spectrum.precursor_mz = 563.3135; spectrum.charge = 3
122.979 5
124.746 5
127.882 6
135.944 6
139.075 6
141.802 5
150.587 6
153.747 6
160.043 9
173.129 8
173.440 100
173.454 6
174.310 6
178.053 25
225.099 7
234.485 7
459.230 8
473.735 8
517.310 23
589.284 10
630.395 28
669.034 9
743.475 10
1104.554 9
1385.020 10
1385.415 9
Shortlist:
- SHLHNIDQLLTLQR	90%
Modifications: none; Monoisotopic mass: 1686.9166 Da; Error: +1.3 ppm; Explained intensity: 23%; Residues whose order the peaks leave open: S1-H2, L3-N5, I6-Q8, T11-R14
Annotation:
y(5) 630.395
y(4) 517.310
b(5) 589.284
y(6) 743.475
b(2) 225.099

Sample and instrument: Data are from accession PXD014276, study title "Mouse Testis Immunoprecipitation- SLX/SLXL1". Biological source: Mus musculus. Sample conditions: material: testis lysate; treatment: SLX/SLXL1 antibody immunoprecipitation. Protein digestion was performed with trypsin. Which fragmentation method? HCD.